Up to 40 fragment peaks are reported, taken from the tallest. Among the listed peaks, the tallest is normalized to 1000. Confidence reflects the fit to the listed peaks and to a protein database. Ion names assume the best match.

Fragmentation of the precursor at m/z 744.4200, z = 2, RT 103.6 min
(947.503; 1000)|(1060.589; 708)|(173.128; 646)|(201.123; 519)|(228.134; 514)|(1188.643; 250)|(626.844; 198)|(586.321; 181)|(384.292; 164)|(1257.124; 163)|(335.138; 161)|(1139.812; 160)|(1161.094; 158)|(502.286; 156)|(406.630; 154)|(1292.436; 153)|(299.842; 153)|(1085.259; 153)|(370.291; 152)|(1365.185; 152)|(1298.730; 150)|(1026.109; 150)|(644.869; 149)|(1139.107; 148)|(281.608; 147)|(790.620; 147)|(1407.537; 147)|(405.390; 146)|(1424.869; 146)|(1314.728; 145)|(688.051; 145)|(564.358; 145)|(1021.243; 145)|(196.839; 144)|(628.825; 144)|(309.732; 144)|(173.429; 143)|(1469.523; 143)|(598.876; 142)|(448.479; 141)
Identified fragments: 947.50: y_9; 1060.59: y_10 +L; 1188.64: y_11 +Q; 201.12: b_2 +TV; 586.32: y_11-NH3 2+; 173.13: a_2
Likeliest peptide: TVVQLGSSVEDLIK
Certainty: highly likely
PTMs: none
Calculated mass: 1486.8243 Da
Error: +0.8 ppm
Share of listed intensity explained: 38%
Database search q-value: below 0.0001
Measured neutral mass: 1486.825 Da

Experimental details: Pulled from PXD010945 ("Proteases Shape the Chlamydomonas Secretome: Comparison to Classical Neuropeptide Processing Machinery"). The biological material was derived from Chlamydomonas reinhardtii. Sample details: material: soluble secretome of mating gametes; extract: SDS-PAGE gel slice, tryptic digest. The proteins were cleaved with trypsin. Instrument for these spectra: Orbitrap Fusion.